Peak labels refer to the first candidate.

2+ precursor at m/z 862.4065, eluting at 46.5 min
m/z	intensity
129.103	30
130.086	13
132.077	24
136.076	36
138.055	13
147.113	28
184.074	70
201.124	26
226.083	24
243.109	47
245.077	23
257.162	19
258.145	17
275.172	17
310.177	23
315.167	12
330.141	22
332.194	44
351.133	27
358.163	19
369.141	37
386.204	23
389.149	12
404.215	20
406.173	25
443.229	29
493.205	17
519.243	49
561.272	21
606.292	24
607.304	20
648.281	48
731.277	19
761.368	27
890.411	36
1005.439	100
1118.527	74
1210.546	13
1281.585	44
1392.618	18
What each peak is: {"y1 +K": 147.113, "y2 +Q": 275.172, "y3 +E": 404.215, "y4 +D": 519.243, "y5 +E": 648.281, "y6 +I": 761.368, "y7 +E": 890.411, "y8 +D": 1005.439, "y9 +I": 1118.527, "y10 +Y": 1281.585, "b2 +LS": 201.124, "b3 +N": 315.167, "b4 +Q": 443.229, "b5 +Y": 606.292, "y1-H2O": 129.103, "y1-NH3": 130.086, "y2-H2O": 257.162, "y2-NH3": 258.145, "y3-H2O": 386.204, "y11-NH3": 1392.618, "int(NQ)": 243.109, "int(DE)": 245.077, "int(SNQ)": 330.141, "int(IDE)": 358.163, "int(NQY)": 406.173, "int(SNQY)": 493.205, "imm(Y)": 136.076}
Top candidate: LSNQYIDEIEDEQK
Reliability: very strong, 99%
PTMs: none
Calculated monoisotopic mass: 1722.7948 Da
Mass error: +2.1 ppm
Matched intensity: 71%
Bond coverage: 12 of 13
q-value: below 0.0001
Precursor neutral mass: 1722.798 Da

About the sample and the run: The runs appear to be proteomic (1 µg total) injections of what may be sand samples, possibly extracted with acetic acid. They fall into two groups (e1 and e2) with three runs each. Proteins were proteolysed with trypsin. For these spectra the fragmentation method was HCD.